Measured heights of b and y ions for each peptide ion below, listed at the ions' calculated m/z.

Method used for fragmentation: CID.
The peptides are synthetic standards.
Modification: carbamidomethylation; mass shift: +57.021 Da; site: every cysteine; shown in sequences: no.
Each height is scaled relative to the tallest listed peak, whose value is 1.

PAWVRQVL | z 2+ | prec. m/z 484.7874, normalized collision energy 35
169.097  0.15 "b2"
231.170  0.03 "y2"
258.169  0.02 "y4^2+"
305.677  0.01 "b5^2+"
355.176  0.16 "b3"
359.229  0.01 "y3"
369.706  0.29 "b6^2+"
400.742  0.05 "y6^2+"
419.240  1.00 "b7^2+"
436.261  0.02 "y7^2+"
454.245  0.10 "b4"
515.330  0.18 "y4"
610.346  0.06 "b5"
614.398  0.22 "y5"
738.405  0.13 "b6"
800.478  0.59 "y6"
837.473  0.12 "b7"
871.515  0.11 "y7"

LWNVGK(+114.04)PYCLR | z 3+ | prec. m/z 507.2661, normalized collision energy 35
175.119  0.02 "y1"
288.203  0.03 "y2"
300.171  0.43 "b2"
354.679  0.69 "y5^2+"
406.724  0.29 "b6^2+"
414.214  0.14 "b3"
448.234  0.08 "y3"
455.251  0.02 "b7^2+"
475.747  0.29 "y6^2+"
513.282  0.16 "b4"
536.782  0.01 "b8^2+"
553.792  0.11 "y8^2+"
570.303  0.07 "b5"
610.814  0.68 "y9^2+"
611.297  0.55 "y4"
616.798  0.03 "b9^2+"
673.340  0.02 "b10^2+"
703.854  0.22 "y10^2+"
708.350  1.00 "y5"
812.441  0.21 "b6"
1007.509  0.01 "y7"

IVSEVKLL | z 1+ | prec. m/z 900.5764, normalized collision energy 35
373.281  0.09 "y3"
429.234  0.12 "b4"
472.349  0.04 "y4"
528.303  0.24 "b5"
601.392  0.01 "y5"
656.398  0.13 "b6"
688.424  0.07 "y6"
769.482  1.00 "b7"
787.492  0.02 "y7"

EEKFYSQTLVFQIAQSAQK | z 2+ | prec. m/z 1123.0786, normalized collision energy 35
346.208  0.02 "y3"
387.187  0.02 "b3"
433.241  0.13 "y4"
534.256  0.07 "b4"
561.299  0.09 "y5"
632.336  0.33 "y6"
697.319  0.09 "b5"
745.420  0.20 "y7"
774.923  0.01 "y14^2+"
784.351  0.03 "b6"
856.454  0.10 "y15^2+"
873.479  0.24 "y8"
912.410  0.05 "b7"
950.478  0.02 "b16^2+"
985.997  0.05 "b17^2+"
994.036  0.15 "y17^2+"
1013.457  0.04 "b8"
1020.547  1.00 "y9"
1050.026  0.06 "b18^2+"
1058.557  0.11 "y18^2+"
1119.616  0.01 "y10"
1225.610  0.23 "b10"
1232.700  0.25 "y11"
1333.747  0.29 "y12"
1372.678  0.09 "b11"
1461.806  0.12 "y13"
1500.737  0.08 "b12"
1548.838  0.35 "y14"
1613.821  0.10 "b13"
1684.858  0.06 "b14"
1711.901  0.22 "y15"
1812.917  0.05 "b15"
1858.970  0.12 "y16"
1899.949  0.02 "b16"
1970.986  0.03 "b17"

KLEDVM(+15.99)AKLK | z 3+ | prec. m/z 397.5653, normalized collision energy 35
130.602  0.03 "y2^2+"
147.113  0.04 "y1"
230.168  0.02 "y4^2+"
242.186  0.03 "b2"
243.632  0.03 "b4^2+"
260.197  0.05 "y2"
303.686  0.14 "y5^2+"
353.220  0.77 "y6^2+"
366.683  0.06 "b6^2+"
371.229  0.76 "b3"
388.292  0.05 "y3"
410.733  0.06 "y7^2+"
459.329  0.30 "y4"
466.250  0.13 "b8^2+"
475.255  0.17 "y8^2+"
486.256  0.34 "b4"
522.792  0.17 "b9^2+"
531.797  1.00 "y9^2+"
585.324  0.14 "b5"
606.364  0.09 "y5"
705.433  0.01 "y6"
803.397  0.02 "b7"
820.460  0.04 "y7"

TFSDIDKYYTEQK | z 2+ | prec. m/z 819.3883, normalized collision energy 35
249.123  0.07 "b2"
275.171  0.10 "y2"
336.155  0.03 "b3"
404.214  0.03 "y3"
451.182  0.13 "b4"
505.262  0.16 "y4"
537.759  0.02 "y8^2+"
564.266  0.07 "b5"
594.301  0.13 "y9^2+"
651.814  0.15 "y10^2+"
668.325  0.32 "y5"
679.293  0.13 "b6"
682.306  0.03 "b11^2+"
695.330  1.00 "y11^2+"
746.336  0.02 "b12^2+"
768.864  0.17 "y12^2+"
807.388  0.04 "b7"
831.388  0.41 "y6"
959.483  0.49 "y7"
970.452  0.19 "b8"
1074.510  0.59 "y8"
1133.515  0.26 "b9"
1187.594  0.22 "y9"
1234.563  0.13 "b10"
1302.621  0.10 "y10"
1363.605  0.26 "b11"
1389.653  0.27 "y11"
1491.664  0.12 "b12"